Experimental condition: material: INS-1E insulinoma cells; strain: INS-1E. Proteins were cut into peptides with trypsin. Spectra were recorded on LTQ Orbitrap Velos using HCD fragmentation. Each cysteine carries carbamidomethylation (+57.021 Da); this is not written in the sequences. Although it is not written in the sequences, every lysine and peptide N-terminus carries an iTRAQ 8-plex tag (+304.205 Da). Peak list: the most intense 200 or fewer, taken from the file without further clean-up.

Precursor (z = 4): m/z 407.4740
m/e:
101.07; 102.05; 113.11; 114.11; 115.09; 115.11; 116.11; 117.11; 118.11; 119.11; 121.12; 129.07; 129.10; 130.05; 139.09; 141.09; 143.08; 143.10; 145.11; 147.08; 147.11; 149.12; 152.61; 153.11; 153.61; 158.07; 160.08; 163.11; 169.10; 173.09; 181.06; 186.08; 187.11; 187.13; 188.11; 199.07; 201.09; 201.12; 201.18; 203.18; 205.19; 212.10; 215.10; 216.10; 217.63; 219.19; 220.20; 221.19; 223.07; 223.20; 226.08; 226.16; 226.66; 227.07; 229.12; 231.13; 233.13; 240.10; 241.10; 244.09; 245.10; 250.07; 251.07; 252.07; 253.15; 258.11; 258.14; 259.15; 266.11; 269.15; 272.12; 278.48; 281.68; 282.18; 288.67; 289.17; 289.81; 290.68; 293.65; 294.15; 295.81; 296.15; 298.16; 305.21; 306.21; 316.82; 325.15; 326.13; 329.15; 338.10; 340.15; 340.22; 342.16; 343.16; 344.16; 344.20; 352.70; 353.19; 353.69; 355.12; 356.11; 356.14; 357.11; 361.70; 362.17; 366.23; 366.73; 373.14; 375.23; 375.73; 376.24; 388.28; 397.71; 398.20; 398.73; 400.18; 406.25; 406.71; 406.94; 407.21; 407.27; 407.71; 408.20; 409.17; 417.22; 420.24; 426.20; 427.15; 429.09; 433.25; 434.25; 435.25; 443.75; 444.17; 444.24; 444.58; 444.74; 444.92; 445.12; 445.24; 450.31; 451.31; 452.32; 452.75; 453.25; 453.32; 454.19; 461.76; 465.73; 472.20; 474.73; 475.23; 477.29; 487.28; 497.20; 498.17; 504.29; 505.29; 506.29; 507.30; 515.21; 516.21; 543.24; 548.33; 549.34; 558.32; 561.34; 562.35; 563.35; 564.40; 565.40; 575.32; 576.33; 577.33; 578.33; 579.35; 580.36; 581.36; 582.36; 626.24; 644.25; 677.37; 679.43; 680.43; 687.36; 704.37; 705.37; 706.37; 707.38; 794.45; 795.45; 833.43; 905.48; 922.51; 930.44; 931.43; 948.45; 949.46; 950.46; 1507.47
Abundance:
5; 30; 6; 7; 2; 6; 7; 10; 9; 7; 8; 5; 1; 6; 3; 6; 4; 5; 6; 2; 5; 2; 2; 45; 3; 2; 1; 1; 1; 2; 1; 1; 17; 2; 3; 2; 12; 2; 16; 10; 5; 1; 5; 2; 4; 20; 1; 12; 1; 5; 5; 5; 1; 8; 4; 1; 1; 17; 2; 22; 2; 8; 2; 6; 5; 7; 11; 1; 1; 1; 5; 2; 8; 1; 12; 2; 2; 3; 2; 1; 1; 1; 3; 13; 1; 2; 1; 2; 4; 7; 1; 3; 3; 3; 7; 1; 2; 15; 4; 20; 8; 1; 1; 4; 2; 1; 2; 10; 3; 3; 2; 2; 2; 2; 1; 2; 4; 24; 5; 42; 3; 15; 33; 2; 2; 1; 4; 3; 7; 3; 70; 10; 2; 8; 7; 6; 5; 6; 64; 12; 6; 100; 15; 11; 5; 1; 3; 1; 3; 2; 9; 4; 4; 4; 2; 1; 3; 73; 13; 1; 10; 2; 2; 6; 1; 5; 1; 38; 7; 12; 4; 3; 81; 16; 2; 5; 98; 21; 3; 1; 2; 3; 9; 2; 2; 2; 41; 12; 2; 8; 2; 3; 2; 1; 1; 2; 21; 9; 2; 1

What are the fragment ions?
imm(Q) at 101.07, imm(E) at 102.05, reporter at 113.11, reporter at 114.11, internal AA-CO at 115.09, reporter at 115.11, reporter at 116.11, reporter at 117.11, reporter at 118.11, reporter at 119.11, reporter at 121.12, internal AA at 143.08, internal AE-CO at 173.09, internal DV-CO at 187.11, internal DV-CO 13C at 188.11, internal AE at 201.09, internal VE-CO at 201.12, internal DV at 215.10, internal QD-CO at 216.10, y1++ at 226.16, y1++ 13C at 226.66, internal VE at 229.12, internal EQ-H2O at 240.10, internal QD at 244.09, internal QD 13C at 245.10, internal EQ at 258.11, internal AAE at 272.12, y2-H2O++ at 281.68, y2-H2O++ 13C at 282.18, y2++ at 290.68, tag ion at 305.21, tag ion 13C at 306.21, internal AEQ at 329.15, y3++ at 340.22, internal QDV at 343.16, internal EQD-H2O at 355.12, internal EQD at 373.14, internal AAEQ at 400.18, b1 at 434.25, b1 13C at 435.25, internal AEQD at 444.17, y1 at 451.31, y1 13C at 452.32, y5-H2O++ at 452.75, y5-H2O++ 13C at 453.25, y1 13C2 at 453.32, y5++ at 461.76, internal EQDV at 472.20, a2 at 477.29, b2-H2O at 487.28, b2 at 505.29, b2 13C at 506.29, b2 13C2 at 507.30, a3 at 548.33, a3 13C at 549.34, b3-H2O at 558.32, y2-H2O at 562.35, y2-H2O 13C at 563.35, b3 at 576.33, b3 13C at 577.33, b3 13C2 at 578.33, y2 at 580.36, y2 13C at 581.36, y2 13C2 at 582.36, a4 at 677.37, y3 at 679.43, y3 13C at 680.43, b4-H2O at 687.36, b4 at 705.37, b4 13C at 706.37, b4 13C2 at 707.38, y4 at 794.45, y4 13C at 795.45, b5 at 833.43, y5-NH3 at 905.48, y5 at 922.51, b6-H2O at 930.44, b6-NH3 at 931.43, b6 at 948.45, b6 13C at 949.46, b6 13C2 at 950.46

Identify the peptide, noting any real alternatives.
- EAAEQDVEK | 99%

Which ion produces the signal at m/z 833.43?
At m/z 833.43: b5, corresponding to the first 5 residues (EAAEQ), charge 1+.

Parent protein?
Large ribosomal subunit protein eL13 (Rpl13, P41123, Rattus norvegicus), residues 201 to 209; the same sequence is also encoded elsewhere (other genes: 3).